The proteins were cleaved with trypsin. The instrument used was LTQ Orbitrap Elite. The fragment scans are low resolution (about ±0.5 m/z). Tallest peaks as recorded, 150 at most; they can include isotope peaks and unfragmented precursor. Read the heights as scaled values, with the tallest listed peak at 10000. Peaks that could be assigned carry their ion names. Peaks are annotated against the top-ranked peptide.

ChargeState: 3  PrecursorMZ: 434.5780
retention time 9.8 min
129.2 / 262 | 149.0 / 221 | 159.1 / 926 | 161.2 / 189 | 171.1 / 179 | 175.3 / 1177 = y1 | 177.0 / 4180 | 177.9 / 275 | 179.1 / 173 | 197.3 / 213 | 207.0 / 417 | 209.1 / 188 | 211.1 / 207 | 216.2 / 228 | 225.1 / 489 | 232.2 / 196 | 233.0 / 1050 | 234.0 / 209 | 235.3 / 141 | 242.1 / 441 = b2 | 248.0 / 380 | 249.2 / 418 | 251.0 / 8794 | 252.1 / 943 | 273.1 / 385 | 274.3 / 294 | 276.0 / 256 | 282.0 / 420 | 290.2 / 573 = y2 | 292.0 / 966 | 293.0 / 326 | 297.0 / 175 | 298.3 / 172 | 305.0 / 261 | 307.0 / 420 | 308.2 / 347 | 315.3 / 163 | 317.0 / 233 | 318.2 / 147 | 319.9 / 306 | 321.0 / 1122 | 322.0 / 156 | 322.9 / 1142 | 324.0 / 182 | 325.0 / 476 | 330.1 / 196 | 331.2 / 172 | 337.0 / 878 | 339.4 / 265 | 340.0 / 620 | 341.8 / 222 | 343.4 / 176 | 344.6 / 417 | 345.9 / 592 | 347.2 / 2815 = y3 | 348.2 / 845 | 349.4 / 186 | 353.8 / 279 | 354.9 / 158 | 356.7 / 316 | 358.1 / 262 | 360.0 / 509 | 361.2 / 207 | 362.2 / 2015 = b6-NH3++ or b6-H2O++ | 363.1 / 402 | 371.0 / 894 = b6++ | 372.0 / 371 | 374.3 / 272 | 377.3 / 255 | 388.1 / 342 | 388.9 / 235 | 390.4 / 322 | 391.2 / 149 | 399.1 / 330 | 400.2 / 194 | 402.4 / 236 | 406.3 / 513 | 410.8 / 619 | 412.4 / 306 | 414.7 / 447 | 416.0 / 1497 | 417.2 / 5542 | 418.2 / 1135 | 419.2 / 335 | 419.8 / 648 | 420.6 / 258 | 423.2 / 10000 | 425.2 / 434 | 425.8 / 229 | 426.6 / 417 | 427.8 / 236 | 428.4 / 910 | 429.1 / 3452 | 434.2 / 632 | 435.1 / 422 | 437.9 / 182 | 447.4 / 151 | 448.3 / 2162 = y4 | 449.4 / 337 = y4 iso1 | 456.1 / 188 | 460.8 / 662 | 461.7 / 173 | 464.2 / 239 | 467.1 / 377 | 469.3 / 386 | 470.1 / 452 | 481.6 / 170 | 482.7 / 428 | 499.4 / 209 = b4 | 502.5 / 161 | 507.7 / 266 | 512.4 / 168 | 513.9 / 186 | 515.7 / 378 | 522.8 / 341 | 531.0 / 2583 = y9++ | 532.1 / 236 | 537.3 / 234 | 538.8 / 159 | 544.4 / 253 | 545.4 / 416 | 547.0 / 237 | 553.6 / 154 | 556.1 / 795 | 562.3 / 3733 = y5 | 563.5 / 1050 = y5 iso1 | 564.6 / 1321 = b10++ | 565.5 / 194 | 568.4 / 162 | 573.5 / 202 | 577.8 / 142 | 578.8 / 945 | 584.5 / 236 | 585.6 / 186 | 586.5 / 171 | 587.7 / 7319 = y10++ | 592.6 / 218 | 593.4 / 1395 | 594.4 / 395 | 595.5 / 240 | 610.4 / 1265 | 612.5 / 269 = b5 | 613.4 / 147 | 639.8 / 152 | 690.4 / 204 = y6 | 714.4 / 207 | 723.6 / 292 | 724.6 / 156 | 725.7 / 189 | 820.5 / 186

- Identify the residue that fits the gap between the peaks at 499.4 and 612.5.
  The distance between the peaks is 113.1, which fits the residue mass of leucine or isoleucine (L/I), 113.1.

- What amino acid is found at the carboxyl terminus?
  It is arginine (R).

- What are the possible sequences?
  {"KIKEIQNTGDR": "99%"}

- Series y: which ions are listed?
  y1, y2, y3, y4, y5, y6, y9 and y10.

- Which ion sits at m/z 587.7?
  The peak at m/z 587.7 is the ion y10++, which here means the last 10 residues (IKEIQNTGDR), charge 2+.

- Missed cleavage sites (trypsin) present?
  2, after K1 and K3.

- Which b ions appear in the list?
  b2, b4, b5, b6 and b10.